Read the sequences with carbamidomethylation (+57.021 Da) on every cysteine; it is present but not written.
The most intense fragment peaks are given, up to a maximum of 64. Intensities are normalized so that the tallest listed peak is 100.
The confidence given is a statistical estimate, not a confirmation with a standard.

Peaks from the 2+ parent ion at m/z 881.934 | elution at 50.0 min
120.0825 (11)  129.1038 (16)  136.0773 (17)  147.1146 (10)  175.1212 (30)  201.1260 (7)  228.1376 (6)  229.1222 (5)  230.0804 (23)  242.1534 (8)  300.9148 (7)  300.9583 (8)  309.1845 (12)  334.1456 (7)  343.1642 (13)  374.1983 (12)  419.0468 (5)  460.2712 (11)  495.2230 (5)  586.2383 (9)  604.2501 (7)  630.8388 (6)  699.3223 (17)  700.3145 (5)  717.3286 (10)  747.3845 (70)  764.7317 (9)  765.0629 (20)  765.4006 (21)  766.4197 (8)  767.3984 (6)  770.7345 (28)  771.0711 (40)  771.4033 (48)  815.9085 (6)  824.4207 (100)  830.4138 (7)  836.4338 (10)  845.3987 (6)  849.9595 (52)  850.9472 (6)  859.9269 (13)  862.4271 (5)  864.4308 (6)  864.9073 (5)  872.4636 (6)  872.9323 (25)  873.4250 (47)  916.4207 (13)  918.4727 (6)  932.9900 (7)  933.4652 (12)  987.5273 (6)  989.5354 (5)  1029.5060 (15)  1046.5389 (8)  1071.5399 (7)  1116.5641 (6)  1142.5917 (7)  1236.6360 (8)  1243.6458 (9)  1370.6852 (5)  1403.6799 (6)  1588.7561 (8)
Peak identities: y14^2 824.42 | y6 747.38 | prec-NH3^2 873.43 | y1 175.12 | prec-H2O^2 872.93 | b2 230.08 | b6-H2O 699.32 | y9-NH3 1029.51 | b3 343.16 | y8-NH3 916.42 | y3 460.27 | b6 717.33 | y11-NH3 1243.65 | b5-H2O 586.24 | y9 1046.54 | b14 1588.76 | b5 604.25 | y10-NH3 1142.59 | b7 830.41 | y7-NH3 845.40 | y12-NH3 1403.68 | y13^2 767.40 | y14-NH3^2 815.91 | int NI 228.14 | y11^2 630.84 | b6-NH3 700.31
Hits:
1. DNICTIIADSAERER (prob. 99%)
Modifications: only the fixed ones; Calculated monoisotopic mass: 1761.8316 Da; Intensity explained: 50%; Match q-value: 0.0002; Source protein: ATP synthase epsilon chain (atpC, A0AAW9JPK5); Neutral mass: 1761.853 Da; Residues the ladder does not order: A8-D9, S10-E12, R13-E14

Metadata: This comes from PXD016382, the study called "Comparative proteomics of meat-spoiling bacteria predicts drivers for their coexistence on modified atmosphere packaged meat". Conditions of this sample: material: bacterial cells; medium: meat simulation medium; time: exponential growth phase. Enzyme used for proteolysis: trypsin. Acquisition details: instrument Q Exactive HF-X, fragmentation HCD.